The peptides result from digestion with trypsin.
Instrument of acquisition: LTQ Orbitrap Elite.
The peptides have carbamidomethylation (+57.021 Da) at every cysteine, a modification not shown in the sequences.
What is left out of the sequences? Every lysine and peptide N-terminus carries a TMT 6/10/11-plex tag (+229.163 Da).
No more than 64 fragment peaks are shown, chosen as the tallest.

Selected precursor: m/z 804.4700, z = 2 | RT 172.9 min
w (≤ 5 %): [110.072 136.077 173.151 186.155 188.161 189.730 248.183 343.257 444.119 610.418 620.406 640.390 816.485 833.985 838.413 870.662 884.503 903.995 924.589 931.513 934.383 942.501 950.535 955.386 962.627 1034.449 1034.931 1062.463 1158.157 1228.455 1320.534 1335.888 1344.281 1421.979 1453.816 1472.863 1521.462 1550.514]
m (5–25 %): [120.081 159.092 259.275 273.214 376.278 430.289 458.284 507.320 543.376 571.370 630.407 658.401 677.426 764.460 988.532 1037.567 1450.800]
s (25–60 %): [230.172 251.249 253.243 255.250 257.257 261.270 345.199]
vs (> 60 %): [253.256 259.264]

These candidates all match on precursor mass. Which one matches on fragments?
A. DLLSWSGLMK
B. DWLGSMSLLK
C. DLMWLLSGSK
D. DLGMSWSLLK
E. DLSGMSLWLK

A (DLLSWSGLMK). Tally of matched b and y ions: 13 for A, 2 for B, 3 for C, 3 for D and 3 for E.

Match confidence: 0.99
Peak annotations: 376.278 = y_1, 507.320 = y_2, 620.406 = y_3, 677.426 = y_4, 764.460 = y_5, 950.535 = y_6, 1037.567 = y_7, 345.199 = b_1, 458.284 = b_2, 571.370 = b_3, 658.401 = b_4, 931.513 = b_6, 988.532 = b_7, 640.390 = b_4-H2O, 430.289 = a_2, 543.376 = a_3, 630.407 = a_4, 159.092 = immonium W, 230.172 = whole tag